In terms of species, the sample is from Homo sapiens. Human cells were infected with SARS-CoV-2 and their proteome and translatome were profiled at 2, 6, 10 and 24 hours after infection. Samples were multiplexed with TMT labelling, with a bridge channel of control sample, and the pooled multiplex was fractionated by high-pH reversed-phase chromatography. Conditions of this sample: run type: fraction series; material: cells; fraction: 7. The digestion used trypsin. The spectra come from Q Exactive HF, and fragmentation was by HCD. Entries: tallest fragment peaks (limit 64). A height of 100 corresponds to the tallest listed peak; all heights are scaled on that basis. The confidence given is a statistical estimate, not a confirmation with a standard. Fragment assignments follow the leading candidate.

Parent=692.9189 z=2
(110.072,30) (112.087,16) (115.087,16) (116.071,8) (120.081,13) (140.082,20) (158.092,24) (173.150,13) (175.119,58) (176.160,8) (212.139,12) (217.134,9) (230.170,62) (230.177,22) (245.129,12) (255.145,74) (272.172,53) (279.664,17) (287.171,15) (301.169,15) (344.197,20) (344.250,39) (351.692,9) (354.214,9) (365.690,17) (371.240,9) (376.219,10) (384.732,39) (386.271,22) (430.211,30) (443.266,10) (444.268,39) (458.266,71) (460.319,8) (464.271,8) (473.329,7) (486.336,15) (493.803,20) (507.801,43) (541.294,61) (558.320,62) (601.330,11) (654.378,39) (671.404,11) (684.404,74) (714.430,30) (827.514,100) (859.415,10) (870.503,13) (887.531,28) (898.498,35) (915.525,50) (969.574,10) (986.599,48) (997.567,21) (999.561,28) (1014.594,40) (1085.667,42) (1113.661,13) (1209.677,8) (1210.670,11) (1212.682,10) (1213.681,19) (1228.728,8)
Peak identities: y7 = 827.514, y2-NH3 = 255.145, parent-NH3²⁺ = 684.404, b6²⁺ = 458.266, tag ion = 230.170, b3 = 558.320, b3-NH3 = 541.294, y1 = 175.119, y2 = 272.172, b6 = 915.525, a7 = 986.599, b7²⁺ = 507.801, a8 = 1085.667, b7 = 1014.594, b5²⁺ = 384.732, b4-NH3 = 654.378, b6-NH3 = 898.498, y6 = 714.430, y9 = 999.561, a6 = 887.531, y1-NH3 = 158.092, b1 = 386.271, b7-NH3 = 997.567, int PFV = 344.197, Imm-R-NH3 = 112.087, b8 = 1113.661, Imm-F = 120.081, int PF = 245.129, b4 = 671.404, b5-NH3²⁺ = 376.219, int PFVV = 443.266, y3 = 371.240, int PF-CO = 217.134, y3-NH3 = 354.214
Putative IDs:
1. [TMT6plex]-RGDLPFVVPR | 99%
Calculated mass: 1383.8190 Da
Precursor error: +3.1 ppm
Bonds covered: 8 of 9
Source protein: Myosin-9 (MYH9, P35579)
Protein positions: 1923-1932
Species: Homo sapiens
Precursor neutral mass: 1383.823 Da
Residues whose order the peaks leave open: G2-D3